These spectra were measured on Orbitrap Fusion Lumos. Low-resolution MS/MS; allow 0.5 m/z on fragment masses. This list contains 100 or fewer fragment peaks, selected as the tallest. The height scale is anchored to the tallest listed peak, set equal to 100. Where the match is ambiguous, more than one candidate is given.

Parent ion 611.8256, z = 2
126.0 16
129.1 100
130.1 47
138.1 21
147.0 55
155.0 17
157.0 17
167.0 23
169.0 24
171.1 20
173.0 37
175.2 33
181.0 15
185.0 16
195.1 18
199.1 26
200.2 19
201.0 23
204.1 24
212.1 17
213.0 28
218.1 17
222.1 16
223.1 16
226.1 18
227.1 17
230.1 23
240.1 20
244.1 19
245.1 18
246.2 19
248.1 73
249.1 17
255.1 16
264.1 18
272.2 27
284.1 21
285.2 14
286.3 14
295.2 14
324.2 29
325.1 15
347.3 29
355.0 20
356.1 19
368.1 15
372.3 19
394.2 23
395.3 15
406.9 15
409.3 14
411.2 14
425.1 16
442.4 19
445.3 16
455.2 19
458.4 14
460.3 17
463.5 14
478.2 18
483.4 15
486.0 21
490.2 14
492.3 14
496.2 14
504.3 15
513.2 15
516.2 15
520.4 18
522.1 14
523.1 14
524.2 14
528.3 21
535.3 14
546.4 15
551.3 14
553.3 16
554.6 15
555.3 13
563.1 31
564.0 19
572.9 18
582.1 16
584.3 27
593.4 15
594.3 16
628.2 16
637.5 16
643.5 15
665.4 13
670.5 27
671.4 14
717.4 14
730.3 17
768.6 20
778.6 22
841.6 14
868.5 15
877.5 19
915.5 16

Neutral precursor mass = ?
1221.637 Da, where the mass equals 2 times (m/z − 1.00728).

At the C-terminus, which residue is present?
Lysine, symbol K.

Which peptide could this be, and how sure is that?
KQES[+79.9663]PLLVTK
Conf.: 0.99

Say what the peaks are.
{"y1-H2O": 129.1, "y2": 248.1, "y1": 147.0, "p-H3PO4 2+": 563.1, "y3": 347.3, "y6": 670.5, "b2-NH3": 240.1, "b4-H3PO4": 455.2, "b8-H3PO4": 877.5, "y4": 460.3, "b4": 553.3, "y8-H3PO4": 868.5, "b3-H2O": 368.1, "y6 M+1": 671.4, "b6-H3PO4": 665.4}

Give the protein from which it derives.
Run domain Beclin-1-interacting and cysteine-rich domain-containing protein (Rubcn, Q80U62), residues 195 to 204.

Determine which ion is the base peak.
The identity of the m/z 129.1 peak is y1-H2O: the last residue (K), charge 1+ after loss of water.

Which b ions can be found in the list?
b4.

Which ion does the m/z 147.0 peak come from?
The ion observed at m/z 147.0 is y1. It represents the last residue (K), charge 1+.